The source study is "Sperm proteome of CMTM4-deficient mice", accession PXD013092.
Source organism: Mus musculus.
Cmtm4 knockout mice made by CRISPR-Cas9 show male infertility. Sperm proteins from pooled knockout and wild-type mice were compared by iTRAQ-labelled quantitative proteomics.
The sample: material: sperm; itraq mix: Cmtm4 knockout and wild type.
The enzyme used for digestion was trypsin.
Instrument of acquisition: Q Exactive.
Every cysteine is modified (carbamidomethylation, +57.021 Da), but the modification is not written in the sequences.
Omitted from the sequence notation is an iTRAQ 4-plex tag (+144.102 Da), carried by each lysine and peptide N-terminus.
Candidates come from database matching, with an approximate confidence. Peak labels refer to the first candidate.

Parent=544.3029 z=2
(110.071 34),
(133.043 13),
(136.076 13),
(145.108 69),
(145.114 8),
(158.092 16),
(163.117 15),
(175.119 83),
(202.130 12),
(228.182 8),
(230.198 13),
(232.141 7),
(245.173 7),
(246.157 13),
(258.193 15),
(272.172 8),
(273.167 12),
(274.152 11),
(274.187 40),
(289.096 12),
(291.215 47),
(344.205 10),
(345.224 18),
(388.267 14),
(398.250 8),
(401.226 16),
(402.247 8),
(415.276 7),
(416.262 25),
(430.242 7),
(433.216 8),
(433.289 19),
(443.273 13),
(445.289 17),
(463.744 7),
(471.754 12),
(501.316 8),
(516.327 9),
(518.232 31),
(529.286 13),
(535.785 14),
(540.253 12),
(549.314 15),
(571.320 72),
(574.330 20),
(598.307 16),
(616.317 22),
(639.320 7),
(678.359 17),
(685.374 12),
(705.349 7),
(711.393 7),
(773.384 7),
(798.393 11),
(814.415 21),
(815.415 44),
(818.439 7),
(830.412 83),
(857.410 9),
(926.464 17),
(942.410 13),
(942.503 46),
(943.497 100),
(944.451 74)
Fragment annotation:
mz,ion
175.119,y1
274.187,y2
773.384,y6
830.412,y7
258.193,b1
443.273,b3
685.374,b5
814.415,b6
158.092,y1-17
230.198,a1
415.276,a3
535.785,prec-17^2
145.108,cleaved tag
Best hit: IGQQNEVR
Probability correct: 98%
Precursor mass error: +0.8 ppm
Explained intensity: 29%
Backbone bonds with an ion: 6 of 7
Measured neutral mass: 1086.591 Da
Stretches of unproven order: Q4-N5